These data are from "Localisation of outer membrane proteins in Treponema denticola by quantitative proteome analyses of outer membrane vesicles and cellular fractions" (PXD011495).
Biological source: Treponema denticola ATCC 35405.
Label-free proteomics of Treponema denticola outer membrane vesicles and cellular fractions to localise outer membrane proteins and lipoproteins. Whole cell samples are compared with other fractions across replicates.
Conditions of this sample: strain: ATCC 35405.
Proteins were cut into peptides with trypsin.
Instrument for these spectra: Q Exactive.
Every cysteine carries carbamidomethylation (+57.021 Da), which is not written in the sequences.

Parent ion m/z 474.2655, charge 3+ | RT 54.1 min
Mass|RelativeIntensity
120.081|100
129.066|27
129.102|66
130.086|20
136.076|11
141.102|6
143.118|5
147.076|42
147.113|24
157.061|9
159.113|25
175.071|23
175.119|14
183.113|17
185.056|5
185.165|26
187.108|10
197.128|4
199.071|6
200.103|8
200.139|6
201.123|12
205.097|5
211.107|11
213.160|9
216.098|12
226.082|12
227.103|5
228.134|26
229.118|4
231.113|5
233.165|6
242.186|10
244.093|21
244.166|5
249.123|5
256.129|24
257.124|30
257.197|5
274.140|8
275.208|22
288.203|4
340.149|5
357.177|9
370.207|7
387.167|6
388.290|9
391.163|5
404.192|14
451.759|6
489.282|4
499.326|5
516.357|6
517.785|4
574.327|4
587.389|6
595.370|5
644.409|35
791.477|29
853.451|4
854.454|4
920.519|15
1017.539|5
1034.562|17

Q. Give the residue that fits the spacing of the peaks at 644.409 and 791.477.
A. The two peaks differ by 147.068; this matches phenylalanine (F), residue mass 147.068.

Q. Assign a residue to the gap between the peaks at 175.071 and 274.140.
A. The step is 99.069; valine (V) has residue mass 99.068 and matches it.

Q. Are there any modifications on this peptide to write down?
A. Negative.

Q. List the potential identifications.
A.
1. SSVLNEFGAQIKK (very strong, 99%)

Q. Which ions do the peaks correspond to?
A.
mz,ion
120.081,F immonium
129.066,int(GA)
129.102,y1-H2O
130.086,y1-NH3
147.076,a2
147.113,y1
157.061,b2-H2O
159.113,int(SV-CO)
175.071,b2
185.165,int(VL-CO)
187.108,int(SV)
200.103,int(AQ)
200.139,int(LN-CO)
205.097,int(FG)
213.160,int(VL)
216.098,int(NE-CO)
226.082,int(NE-H2O)
228.134,int(LN)
242.186,int(IK)
244.093,int(NE)
256.129,b3-H2O
257.124,int(GAQ)
257.197,y2-H2O
274.140,b3
275.208,y2
357.177,int(LNE)
370.207,int(GAQI)
388.290,y3
391.163,int(NEF)
404.192,int(FGAQ)
451.759,y8-H2O²⁺
499.326,y4-NH3
517.785,y9²⁺
574.327,y10²⁺
587.389,y5
644.409,y6
791.477,y7
920.519,y8
1017.539,y9-NH3
1034.562,y9

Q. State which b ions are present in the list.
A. b2 and b3.

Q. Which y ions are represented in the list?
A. y1, y2, y3, y5, y6, y7, y8, y9 and y10.

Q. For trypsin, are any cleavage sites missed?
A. 1, C-terminal to K12.